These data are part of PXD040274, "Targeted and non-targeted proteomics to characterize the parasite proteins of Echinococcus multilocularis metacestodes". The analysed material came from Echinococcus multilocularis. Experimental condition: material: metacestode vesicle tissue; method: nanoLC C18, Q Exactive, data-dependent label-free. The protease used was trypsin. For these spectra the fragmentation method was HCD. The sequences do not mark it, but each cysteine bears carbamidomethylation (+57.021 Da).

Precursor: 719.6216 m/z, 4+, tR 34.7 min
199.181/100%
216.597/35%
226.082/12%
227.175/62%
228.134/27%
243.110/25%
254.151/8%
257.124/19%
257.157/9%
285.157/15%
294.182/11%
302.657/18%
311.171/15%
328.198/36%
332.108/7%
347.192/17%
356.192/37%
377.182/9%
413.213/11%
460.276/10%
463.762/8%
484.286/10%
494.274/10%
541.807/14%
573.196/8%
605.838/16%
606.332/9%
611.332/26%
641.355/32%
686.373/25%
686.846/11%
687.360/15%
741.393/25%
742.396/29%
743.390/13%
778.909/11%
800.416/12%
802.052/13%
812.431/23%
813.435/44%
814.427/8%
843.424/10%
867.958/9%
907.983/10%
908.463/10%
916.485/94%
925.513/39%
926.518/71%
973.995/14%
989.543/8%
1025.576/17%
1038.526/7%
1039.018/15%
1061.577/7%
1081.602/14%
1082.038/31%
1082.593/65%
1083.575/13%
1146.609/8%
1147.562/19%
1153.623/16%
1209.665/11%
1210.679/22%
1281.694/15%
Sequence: LILNQMSEDPSALREHLQNPEIAEK
Match confidence: 0.90
Alternatives: none in contention
Mods: none
Elemental formula: C123H203N35O42S
Calculated monoisotopic mass: 2874.4546 Da
Bonds covered: 10 of 24
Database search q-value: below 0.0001
Source protein: Stress-induced-phosphoprotein 1 (EmuJ_000264900, A0A087W2F4)
Protein's organism: Echinococcus multilocularis
Neutral mass: 2874.457 Da
Explained peaks: 199.18 is a2, 227.18 is b2, 332.11 is SED internal, 347.19 is y3, 460.28 is y4, 611.33 is y16^3, 686.37 is y6, 800.42 is y7, 867.96 is y15^2, 907.98 is y16-NH3^2, 916.49 is y16^2, 974.00 is y17^2, 1038.53 is b18^2, 1039.02 is b18^2 iso1, 1082.04 is y19^2, 1147.56 is y20^2
Likely also present: GVAGAGVLAGFDKFK, 2+, precursor 718.90. Ions: 228.13 is b3, 285.16 is b4, 294.18 is y2, 356.19 is b5, 413.21 is b6, 741.39 is y6, 812.43 is y7, 925.51 is y8, 1081.60 is y10, 1209.67 is y12